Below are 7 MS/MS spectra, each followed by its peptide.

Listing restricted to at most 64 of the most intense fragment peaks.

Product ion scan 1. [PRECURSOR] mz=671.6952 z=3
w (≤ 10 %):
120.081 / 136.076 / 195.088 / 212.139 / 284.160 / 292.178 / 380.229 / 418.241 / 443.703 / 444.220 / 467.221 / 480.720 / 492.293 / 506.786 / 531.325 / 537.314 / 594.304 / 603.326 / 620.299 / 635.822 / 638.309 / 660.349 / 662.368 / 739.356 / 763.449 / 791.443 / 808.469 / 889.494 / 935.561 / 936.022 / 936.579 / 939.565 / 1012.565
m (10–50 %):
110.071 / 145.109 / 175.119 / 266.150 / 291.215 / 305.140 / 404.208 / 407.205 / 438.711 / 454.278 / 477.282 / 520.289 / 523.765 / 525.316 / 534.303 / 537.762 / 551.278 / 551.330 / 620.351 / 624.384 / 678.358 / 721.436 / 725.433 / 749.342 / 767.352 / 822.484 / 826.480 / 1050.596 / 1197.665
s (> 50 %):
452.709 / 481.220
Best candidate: (+144.10)-C(+57.02)VFSEHGLLTTVAYK(+144.10)
Posterior probability: 0.99
Precursor mass error: -0.3 ppm
Annotation: y1 (291.215) | y2 (454.278) | y3 (525.316) | y4 (624.384) | y5 (725.433) | y6 (826.480) | y7 (939.565) | b1 (305.140) | b2 (404.208) | b3 (551.278) | b4 (638.309) | b5 (767.352) | b6^2+ (452.709) | b7^2+ (481.220) | b8^2+ (537.762) | b9^2+ (594.304) | y6-H2O (808.469) | b4-H2O (620.299) | b5-H2O (749.342) | b6-H2O^2+ (443.703) | b10-H2O^2+ (635.822) | a5 (739.356) | internal HG (195.088) | Imm-H (110.071) | Imm-F (120.081) | Imm-Y (136.076) | whole tag (145.109)

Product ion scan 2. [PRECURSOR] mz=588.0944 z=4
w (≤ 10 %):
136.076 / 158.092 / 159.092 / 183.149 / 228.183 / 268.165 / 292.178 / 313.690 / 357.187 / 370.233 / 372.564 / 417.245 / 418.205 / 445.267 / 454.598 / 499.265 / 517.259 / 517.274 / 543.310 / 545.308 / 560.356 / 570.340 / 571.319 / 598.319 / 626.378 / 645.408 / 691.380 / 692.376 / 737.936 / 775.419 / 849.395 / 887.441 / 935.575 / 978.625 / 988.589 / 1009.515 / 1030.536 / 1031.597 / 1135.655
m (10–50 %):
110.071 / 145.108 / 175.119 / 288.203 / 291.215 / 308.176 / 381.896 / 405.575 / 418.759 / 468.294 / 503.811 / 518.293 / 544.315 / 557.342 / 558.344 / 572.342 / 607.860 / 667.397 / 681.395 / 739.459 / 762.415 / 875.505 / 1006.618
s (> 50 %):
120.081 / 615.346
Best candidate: (+144.10)-RVPELPVAHAFLLFPTIER
Posterior probability: 0.99
Precursor mass error: -0.2 ppm
Annotation: y1 (175.119) | y3 (417.245) | y4 (518.293) | y5 (615.346) | y5^2+ (308.176) | y6 (762.415) | y7 (875.505) | y8 (988.589) | y9 (1135.655) | b4 (626.378) | b4^2+ (313.690) | b5 (739.459) | b5^2+ (370.233) | b6^2+ (418.759) | b7 (935.575) | b7^2+ (468.294) | b8 (1006.618) | b8^2+ (503.811) | b9^2+ (572.342) | b9^3+ (381.896) | b10^2+ (607.860) | b10^3+ (405.575) | b11^2+ (681.395) | b11^3+ (454.598) | b12^2+ (737.936) | y1-NH3 (158.092) | y5-NH3 (598.319) | a8 (978.625) | internal PVA (268.165) | Imm-H (110.071) | Imm-F (120.081) | whole tag (145.108)

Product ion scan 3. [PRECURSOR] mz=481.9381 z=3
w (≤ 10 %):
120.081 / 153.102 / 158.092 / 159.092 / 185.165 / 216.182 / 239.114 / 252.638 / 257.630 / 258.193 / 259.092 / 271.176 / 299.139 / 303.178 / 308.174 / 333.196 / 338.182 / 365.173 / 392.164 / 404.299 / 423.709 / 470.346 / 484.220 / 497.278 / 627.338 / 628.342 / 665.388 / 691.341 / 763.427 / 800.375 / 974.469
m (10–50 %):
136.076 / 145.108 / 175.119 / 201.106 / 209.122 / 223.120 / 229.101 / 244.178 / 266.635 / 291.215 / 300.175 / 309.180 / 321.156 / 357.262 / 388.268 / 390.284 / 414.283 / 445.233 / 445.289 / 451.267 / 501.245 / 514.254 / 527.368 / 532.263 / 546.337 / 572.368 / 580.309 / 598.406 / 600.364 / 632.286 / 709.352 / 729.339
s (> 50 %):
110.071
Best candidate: (+144.10)-VILGAHEEYIR
Posterior probability: 0.99
Precursor mass error: -5.4 ppm
Annotation: y1 (175.119) | y3 (451.267) | y4 (580.309) | y5 (709.352) | y6^2+ (423.709) | y8 (974.469) | b1 (244.178) | b2 (357.262) | b3 (470.346) | b4 (527.368) | b5 (598.406) | b8^2+ (497.278) | y1-NH3 (158.092) | y2-NH3 (271.176) | y5-H2O (691.341) | a1 (216.182) | Imm-H (110.071) | Imm-Y (136.076) | whole tag (145.108)

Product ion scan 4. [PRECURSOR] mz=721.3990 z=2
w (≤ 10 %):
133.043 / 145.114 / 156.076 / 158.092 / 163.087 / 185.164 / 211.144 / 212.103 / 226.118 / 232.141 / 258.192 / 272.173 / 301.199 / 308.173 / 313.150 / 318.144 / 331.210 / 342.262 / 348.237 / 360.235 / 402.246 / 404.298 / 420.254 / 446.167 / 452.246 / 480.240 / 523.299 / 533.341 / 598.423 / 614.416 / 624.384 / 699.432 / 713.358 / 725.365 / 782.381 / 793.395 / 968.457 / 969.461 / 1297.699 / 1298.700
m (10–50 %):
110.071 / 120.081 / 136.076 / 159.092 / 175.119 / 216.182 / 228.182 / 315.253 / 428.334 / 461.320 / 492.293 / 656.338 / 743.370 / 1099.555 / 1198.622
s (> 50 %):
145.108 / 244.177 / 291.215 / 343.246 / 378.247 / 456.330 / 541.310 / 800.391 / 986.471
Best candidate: (+144.10)-VVLWGSDYSK(+144.10)
Posterior probability: 0.99
Precursor mass error: -1.5 ppm
Annotation: y1 (291.215) | y2 (378.247) | y3 (541.310) | y4 (656.338) | y5 (743.370) | y6 (800.391) | y7 (986.471) | y8 (1099.555) | y9 (1198.622) | b1 (244.177) | b2 (343.246) | b3 (456.330) | b5 (699.432) | y2-H2O (360.235) | y3-H2O (523.299) | y5-H2O (725.365) | y6-H2O (782.381) | y7-H2O (968.457) | a1 (216.182) | a2 (315.253) | a3 (428.334) | internal WGSD (446.167) | Imm-Y (136.076) | Imm-W (159.092) | whole tag (145.108) | y7-H2O M+1 (969.461)

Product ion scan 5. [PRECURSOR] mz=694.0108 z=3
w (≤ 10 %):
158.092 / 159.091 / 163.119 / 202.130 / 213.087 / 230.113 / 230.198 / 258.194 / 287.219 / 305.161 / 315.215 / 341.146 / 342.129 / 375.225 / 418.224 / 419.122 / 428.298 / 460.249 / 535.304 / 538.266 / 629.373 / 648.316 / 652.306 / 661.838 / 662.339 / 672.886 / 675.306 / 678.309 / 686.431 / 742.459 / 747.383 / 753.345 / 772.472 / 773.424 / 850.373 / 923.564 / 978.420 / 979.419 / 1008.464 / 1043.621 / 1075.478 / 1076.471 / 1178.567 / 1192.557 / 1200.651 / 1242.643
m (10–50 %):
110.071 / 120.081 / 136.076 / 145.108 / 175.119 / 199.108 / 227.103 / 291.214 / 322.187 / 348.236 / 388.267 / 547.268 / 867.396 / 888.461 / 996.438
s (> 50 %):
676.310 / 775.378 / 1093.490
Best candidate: (+144.10)-IC(+57.02)EEVIVPENTNSEFR
Posterior probability: 0.99
Precursor mass error: +2.0 ppm
Annotation: y1 (175.119) | y2 (322.187) | y4 (538.266) | y5 (652.306) | y7 (867.396) | y8 (996.438) | y9 (1093.490) | y10 (1192.557) | b1 (258.194) | b2 (418.224) | b3 (547.268) | b4 (676.310) | b5 (775.378) | b6 (888.461) | y1-NH3 (158.092) | y2-NH3 (305.161) | y7-NH3 (850.373) | y8-H2O (978.420) | y8-NH3 (979.419) | y9-H2O (1075.478) | y9-NH3 (1076.471) | a1 (230.198) | a4 (648.316) | a5 (747.383) | internal PE-CO (199.108) | internal PE (227.103) | internal PEN (341.146) | internal C(+57.02)EE (419.122) | Imm-F (120.081) | whole tag (145.108)

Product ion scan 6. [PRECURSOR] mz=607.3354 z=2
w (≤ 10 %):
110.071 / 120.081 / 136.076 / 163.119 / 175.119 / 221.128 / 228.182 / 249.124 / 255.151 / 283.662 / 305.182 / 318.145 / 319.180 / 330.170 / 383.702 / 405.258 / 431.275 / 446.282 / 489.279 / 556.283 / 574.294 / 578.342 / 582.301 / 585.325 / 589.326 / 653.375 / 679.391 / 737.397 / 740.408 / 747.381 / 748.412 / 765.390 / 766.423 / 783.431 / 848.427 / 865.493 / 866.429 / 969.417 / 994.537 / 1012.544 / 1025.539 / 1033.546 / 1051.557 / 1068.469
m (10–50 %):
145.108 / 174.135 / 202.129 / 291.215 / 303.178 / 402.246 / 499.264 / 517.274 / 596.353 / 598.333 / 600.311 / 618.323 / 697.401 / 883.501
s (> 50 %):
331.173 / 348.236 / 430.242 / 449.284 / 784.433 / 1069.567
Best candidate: (+144.10)-GEVSTFTGK(+144.10)
Posterior probability: 0.99
Precursor mass error: -2.6 ppm
Annotation: y1 (291.215) | y2 (348.236) | y3 (449.284) | y4 (596.353) | y5 (697.401) | y6 (784.433) | y7 (883.501) | y8 (1012.544) | b1 (202.129) | b2 (331.173) | b3 (430.242) | b4 (517.274) | b5 (618.323) | b6 (765.390) | y3-H2O (431.275) | y4-H2O (578.342) | y5-H2O (679.391) | y6-H2O (766.423) | y7-H2O (865.493) | y8-H2O (994.537) | b4-H2O (499.264) | b5-H2O (600.311) | b6-H2O (747.381) | b7-H2O (848.427) | a1 (174.135) | a2 (303.178) | a3 (402.246) | a4 (489.279) | a6 (737.397) | precursor-H2O^2+ (598.333) | internal TF-CO (221.128) | internal TF (249.124) | Imm-F (120.081) | whole tag (145.108)

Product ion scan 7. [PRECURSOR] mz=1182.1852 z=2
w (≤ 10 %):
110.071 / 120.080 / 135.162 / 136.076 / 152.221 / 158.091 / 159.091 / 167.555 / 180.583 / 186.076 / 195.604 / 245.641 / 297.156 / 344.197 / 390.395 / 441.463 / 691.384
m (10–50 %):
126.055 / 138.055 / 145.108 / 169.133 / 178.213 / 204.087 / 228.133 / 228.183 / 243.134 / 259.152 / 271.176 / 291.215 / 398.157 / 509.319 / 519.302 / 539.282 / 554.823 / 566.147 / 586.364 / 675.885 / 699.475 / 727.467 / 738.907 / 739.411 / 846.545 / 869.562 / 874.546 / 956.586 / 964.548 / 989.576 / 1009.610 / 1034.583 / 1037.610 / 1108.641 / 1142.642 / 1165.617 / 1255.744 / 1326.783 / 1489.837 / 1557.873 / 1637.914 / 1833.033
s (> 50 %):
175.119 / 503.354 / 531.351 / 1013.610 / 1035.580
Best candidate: (+144.10)-NK(+144.10)PVFYALEGSVAIAGAVIR
Posterior probability: 0.99
Precursor mass error: -2.4 ppm
Annotation: y1 (175.119) | y6 (586.364) | y9 (869.562) | y10 (956.586) | y11 (1013.610) | y12 (1142.642) | y13 (1255.744) | y14 (1326.783) | y15 (1489.837) | y18 (1833.033) | b1 (259.152) | b2 (531.351) | b4 (727.467) | b5 (874.546) | b6 (1037.610) | b7 (1108.641) | y1-NH3 (158.091) | y2-NH3 (271.176) | b11-H2O^2+ (738.907) | b11-NH3^2+ (739.411) | a2 (503.354) | a4 (699.475) | a5 (846.545) | a6 (1009.610) | internal GAV (228.133) | internal LE (243.134) | internal PVF (344.197) | internal PVFYAL (691.384) | Imm-F (120.080) | Imm-Y (136.076) | whole tag (145.108)

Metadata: Source species: Mus musculus. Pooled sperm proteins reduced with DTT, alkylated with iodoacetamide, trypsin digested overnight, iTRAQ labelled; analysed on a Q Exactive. Sample details: material: sperm; itraq mix: Cmtm4 knockout and wild type. Proteins were proteolysed with trypsin. Spectra were acquired on Q Exactive.